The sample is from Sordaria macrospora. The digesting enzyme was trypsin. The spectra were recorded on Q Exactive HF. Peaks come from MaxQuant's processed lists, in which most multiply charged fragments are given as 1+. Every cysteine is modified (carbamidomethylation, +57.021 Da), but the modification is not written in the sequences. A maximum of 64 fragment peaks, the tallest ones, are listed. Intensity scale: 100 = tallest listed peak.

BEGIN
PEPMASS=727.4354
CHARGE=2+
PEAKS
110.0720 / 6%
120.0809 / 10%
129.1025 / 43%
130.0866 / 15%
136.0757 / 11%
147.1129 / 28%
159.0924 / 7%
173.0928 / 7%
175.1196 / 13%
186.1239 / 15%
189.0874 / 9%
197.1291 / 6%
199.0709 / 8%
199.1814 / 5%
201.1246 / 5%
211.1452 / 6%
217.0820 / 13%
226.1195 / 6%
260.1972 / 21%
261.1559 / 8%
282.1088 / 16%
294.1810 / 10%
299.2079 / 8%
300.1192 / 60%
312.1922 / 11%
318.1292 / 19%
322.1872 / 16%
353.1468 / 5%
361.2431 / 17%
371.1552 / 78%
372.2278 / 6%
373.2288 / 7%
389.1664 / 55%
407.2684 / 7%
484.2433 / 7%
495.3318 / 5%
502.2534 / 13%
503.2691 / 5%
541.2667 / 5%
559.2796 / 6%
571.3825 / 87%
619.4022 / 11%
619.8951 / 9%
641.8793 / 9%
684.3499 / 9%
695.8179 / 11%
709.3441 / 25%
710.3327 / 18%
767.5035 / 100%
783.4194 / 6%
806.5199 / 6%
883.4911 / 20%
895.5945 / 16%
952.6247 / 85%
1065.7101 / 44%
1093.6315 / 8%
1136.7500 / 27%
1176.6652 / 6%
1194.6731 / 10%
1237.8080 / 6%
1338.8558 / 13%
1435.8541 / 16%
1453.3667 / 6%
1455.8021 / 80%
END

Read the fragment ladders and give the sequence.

The precursor appears at m/z 727.4354 with charge 2+; its neutral mass is 1452.856 Da.

The y ions, taken from the C-terminus, build up from water plus a proton (19.018):
y1 147.1129: +128.0951 = K
y2 260.1972: +113.0843 = L/I
y3 361.2431: +101.0459 = T
y5 571.3825: +210.1394 = maybe L/I + P; order not shown
y7 767.5035: +196.1210 = maybe P + V; order not shown
y8 895.5945: +128.0910 = K
y9 952.6247: +57.0302 = G
y10 1065.7101: +113.0854 = L/I
y11 1136.7500: +71.0399 = A
y12 1237.8080: +101.0580 = T
y13 1338.8558: +101.0478 = T
Remainder from the last y ion to MH+: 115.01 = D

b series, N-terminal residue first, counted from a proton (1.007):
b2 217.0820: +216.0747 = maybe D + T, or E + S; order not shown
b3 318.1292: +101.0472 = T
b4 389.1664: +71.0372 = A
b5 502.2534: +113.0870 = L/I
b6 559.2796: +57.0262 = G
b ion 883.4911: +324.2115 = an unread stretch
b ion 1093.6315: +210.1404 = maybe L/I + P; order not shown
b ion 1194.6731: +101.0416 = T
Remainder from the last b ion to MH+ minus water: 241.18 = maybe K + L/I; order not shown

These steps get as far as DTTALGK[196.1210 Da][210.1404 Da]TLK, leaving the gaps open. Read L as L or I.

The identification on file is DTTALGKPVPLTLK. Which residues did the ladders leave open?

196.1210 Da is PV, whose residues add up to 196.121.
210.1404 Da is PL, whose residues add up to 210.137.
Peptide mass: 1452.855 Da (calculated).

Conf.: 99%
Fragment matches:
129.1025: y1-H2O
130.0866: y1-NH3
147.1129: y1
173.0928: TA internal
186.1239: GK internal
189.0874: a2
197.1291: PV internal
199.0709: b2-H2O
211.1452: PL internal
217.0820: b2
260.1972: y2
294.1810: PVP internal
299.2079: LGK internal
300.1192: b3-H2O
312.1922: PLT internal
318.1292: b3
361.2431: y3
371.1552: b4-H2O
389.1664: b4
407.2684: PVPL internal
484.2433: b5-H2O
502.2534: b5
541.2667: b6-H2O
559.2796: b6
571.3825: y5
619.4022: y12(2+)
767.5035: y7
883.4911: b9
895.5945: y8
952.6247: y9
1065.7101: y10
1093.6315: b11
1136.7500: y11
1176.6652: b12-H2O
1194.6731: b12
1237.8080: y12
1338.8558: y13